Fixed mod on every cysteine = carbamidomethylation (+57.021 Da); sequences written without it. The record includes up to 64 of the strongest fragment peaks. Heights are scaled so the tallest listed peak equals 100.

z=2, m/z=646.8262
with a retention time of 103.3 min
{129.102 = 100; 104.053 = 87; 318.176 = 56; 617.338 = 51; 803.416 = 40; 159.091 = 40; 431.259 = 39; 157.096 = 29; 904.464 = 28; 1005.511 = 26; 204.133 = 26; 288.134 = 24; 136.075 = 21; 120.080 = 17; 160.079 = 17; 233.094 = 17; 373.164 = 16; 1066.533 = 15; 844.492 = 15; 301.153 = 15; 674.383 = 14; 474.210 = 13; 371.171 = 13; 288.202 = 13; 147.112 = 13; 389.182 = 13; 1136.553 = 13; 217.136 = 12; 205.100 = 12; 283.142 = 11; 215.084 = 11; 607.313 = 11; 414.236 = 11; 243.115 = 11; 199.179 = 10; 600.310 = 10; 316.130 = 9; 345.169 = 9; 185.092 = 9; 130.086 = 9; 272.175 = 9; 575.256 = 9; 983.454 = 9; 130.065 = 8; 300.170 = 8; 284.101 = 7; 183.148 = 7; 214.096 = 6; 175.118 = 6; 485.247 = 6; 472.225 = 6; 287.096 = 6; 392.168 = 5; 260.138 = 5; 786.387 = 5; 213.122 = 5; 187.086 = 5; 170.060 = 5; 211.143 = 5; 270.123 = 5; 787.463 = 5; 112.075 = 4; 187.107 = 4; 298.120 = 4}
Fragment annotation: y1 147.112, y2 204.133, y3 318.176, y4 431.259, y5 617.338, y6 803.416, y7 904.464, y8 1005.511, y9 1136.553, b2 157.096, b3 288.134, b4 389.182, y1-17 130.086, y2-17 187.107, y3-17 301.153, y4-17 414.236, y5-17 600.310, y6-17 786.387, b3-18 270.123, b4-18 371.171, b5-18 472.225, a2 129.102, a3 260.138, int. MT-28 205.100, int. MT-18 215.084, int. MT 233.094, int. WI-28 272.175, int. WI 300.170, int. WW-28 345.169, int. WW 373.164, int. TWW 474.210, int. TTWW 575.256, imm. M 104.053, imm. W 159.091
Ranking:
1) GVMTTWWINGK, 0.99
PTMs: none
Molecular formula: C60H89N15O15S
Intensity explained: 73%
Bond coverage: 9 of 10
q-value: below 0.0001
Protein match: Guanylate cyclase (MEDL_20073, A0A8S3RGD5)
Order taken from the database: G1-V2

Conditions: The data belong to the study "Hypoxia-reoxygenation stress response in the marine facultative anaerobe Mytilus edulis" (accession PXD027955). The biological source of the sample is Mytilus edulis. Recorded for this sample: material: digestive gland mitochondria; extract: phosphoprotein enrichment; treatment: hypoxia-reoxygenation (10 min anoxia, 15 min reoxygenation). Proteins were proteolysed with trypsin. Note that the instrument was Q Exactive.